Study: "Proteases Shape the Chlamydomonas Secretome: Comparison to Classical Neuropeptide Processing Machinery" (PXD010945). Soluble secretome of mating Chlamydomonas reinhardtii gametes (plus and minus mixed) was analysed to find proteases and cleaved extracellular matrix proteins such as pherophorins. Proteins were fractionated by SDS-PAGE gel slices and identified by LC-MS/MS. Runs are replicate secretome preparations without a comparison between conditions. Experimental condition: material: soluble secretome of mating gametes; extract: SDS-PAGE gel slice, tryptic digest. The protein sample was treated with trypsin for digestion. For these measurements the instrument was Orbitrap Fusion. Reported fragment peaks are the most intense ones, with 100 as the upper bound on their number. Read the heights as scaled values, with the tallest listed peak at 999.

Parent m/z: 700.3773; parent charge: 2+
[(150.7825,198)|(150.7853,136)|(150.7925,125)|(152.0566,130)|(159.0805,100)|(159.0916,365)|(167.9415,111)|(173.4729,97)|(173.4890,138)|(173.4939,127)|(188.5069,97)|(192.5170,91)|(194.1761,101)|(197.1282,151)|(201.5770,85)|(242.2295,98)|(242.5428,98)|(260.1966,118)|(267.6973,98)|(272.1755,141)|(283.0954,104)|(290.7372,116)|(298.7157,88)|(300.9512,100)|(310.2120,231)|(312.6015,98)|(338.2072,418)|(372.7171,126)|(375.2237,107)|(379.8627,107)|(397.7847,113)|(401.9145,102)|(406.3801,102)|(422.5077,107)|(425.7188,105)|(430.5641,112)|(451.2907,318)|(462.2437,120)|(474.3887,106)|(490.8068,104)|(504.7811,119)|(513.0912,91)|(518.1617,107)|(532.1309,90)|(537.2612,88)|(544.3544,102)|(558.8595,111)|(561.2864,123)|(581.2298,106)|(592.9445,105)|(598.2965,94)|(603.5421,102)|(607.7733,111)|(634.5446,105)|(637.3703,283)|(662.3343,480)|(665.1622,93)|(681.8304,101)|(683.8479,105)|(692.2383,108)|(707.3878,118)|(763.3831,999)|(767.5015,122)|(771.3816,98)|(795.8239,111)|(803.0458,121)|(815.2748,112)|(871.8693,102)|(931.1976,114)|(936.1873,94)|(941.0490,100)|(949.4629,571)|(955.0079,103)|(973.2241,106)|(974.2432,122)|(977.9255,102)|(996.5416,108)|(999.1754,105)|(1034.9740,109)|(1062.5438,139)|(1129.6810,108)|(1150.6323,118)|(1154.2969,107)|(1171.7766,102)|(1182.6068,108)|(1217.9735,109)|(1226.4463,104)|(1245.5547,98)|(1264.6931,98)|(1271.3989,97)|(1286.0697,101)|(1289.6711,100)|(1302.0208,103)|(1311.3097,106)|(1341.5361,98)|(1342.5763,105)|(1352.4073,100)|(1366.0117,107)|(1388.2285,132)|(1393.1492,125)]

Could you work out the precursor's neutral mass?
It is 1398.740 Da, since (m/z − 1.00728) × 2 gives that value.

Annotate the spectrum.
260.20 -> y2, 375.22 -> y3, 561.29 -> y5, 662.33 -> y6, 763.38 -> y7, 949.46 -> y8, 1062.54 -> y9, 338.21 -> b3, 451.29 -> b4, 637.37 -> b5, 197.13 -> a2, 310.21 -> a3, 159.09 -> imm W

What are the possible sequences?
(-17.03)-QLILWTTADDLK
Probability correct: 99%